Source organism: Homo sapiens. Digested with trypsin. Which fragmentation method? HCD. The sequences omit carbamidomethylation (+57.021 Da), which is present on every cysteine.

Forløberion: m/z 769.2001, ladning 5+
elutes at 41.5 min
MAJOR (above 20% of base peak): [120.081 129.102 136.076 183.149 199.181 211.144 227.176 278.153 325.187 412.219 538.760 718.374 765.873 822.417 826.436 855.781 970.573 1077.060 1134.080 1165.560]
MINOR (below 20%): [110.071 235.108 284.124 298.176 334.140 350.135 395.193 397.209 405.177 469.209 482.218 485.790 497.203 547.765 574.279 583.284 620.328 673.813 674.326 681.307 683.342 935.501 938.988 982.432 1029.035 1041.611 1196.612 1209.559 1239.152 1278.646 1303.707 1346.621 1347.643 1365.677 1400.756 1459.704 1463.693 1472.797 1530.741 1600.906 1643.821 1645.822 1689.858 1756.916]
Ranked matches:
1) LLGTQHGEGNSALSPLNPGELLIALHNIDSVKCDMK: 0.90
Modifications: only the fixed ones; Theoretical neutral mass: 3840.9502 Da; Precursor error: +3.6 ppm; Intensity explained: 72%; Cleavages seen: 17 of 35; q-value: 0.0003; From protein: Symplekin (SYMPK, Q92797); Residues: 925-960; Species: Homo sapiens; Precursor neutral mass: 3840.964 Da
Fragment annotation:
1077.060,y19(2+)
199.181,a2
325.187,int. PLN
183.149,int. PL-CO
211.144,int. PL
826.436,y22(3+)
1134.080,y20(2+)
129.102,y1-H2O
278.153,y2
1165.560,b12
718.374,y19(3+)
538.760,b11-H2O(2+)
822.417,y14(2+)
227.176,b2
412.219,int. SPLN
765.873,y13(2+)
110.071,immonium H
547.765,b11(2+)
574.279,b12-H2O(2+)
284.124,int. PGE
1209.559,y10
673.813,y11(2+)
298.176,int. LSP
935.501,y16(2+)
1346.621,y11
583.284,b12(2+)
982.432,y8
397.209,int. PGEL
1239.152,y22(2+)
1278.646,b13
1365.677,b14
681.307,y5
683.342,b14(2+)
1530.741,y13
1459.704,y12
1643.821,y14
1756.916,y15
1689.858,b17